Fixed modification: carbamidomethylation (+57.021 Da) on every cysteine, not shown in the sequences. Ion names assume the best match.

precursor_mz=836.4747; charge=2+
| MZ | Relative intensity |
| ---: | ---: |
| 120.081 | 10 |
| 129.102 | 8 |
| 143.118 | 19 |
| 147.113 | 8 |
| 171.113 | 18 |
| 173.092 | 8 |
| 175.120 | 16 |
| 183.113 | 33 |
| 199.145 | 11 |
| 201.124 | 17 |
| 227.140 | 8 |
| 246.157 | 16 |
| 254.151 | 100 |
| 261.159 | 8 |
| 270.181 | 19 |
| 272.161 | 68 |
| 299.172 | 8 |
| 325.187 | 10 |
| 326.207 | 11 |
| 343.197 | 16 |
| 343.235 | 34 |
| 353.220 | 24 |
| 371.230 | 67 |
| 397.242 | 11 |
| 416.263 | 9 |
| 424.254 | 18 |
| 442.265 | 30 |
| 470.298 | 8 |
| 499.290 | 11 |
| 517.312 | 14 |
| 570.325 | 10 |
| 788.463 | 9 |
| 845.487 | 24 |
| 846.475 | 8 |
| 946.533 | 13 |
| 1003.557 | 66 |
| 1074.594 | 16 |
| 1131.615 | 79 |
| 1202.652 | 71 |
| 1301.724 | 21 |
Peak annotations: 175.120 -> y1, 246.157 -> y2, 416.263 -> y4, 517.312 -> y5, 788.463 -> y8, 845.487 -> y9, 946.533 -> y10, 1003.557 -> y11, 1074.594 -> y12, 1131.615 -> y13, 1202.652 -> y14, 1301.724 -> y15, 201.124 -> b2, 272.161 -> b3, 371.230 -> b4, 470.298 -> b5, 183.113 -> b2-H2O, 254.151 -> b3-H2O, 353.220 -> b4-H2O, 343.235 -> a4, 143.118 -> internal AV-CO, 171.113 -> internal AV, 173.092 -> internal TA, 199.145 -> internal VV, 270.181 -> internal AVV, 299.172 -> internal VAGA, 343.197 -> internal TGIA
Candidates:
- VTAVVAGAGTGGTITGIAR (confidence 99%)
Molecular formula: C71H126N22O24
Mass error: +2.0 ppm
Matched intensity: 84%
Backbone bonds with an ion: 14 of 18
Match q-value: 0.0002
Precursor neutral mass: 1670.935 Da

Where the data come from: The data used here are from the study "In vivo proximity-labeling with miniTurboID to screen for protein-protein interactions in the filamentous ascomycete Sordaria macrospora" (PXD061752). Source species: Sordaria macrospora. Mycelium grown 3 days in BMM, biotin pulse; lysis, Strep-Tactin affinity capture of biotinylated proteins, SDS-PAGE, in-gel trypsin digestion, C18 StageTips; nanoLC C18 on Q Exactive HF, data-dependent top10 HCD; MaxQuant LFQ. Enzyme used for proteolysis: trypsin. Analysis was carried out on Q Exactive HF. These are deconvoluted peaks, so an ion of higher charge, the precursor included, can appear at its 1+ m/z.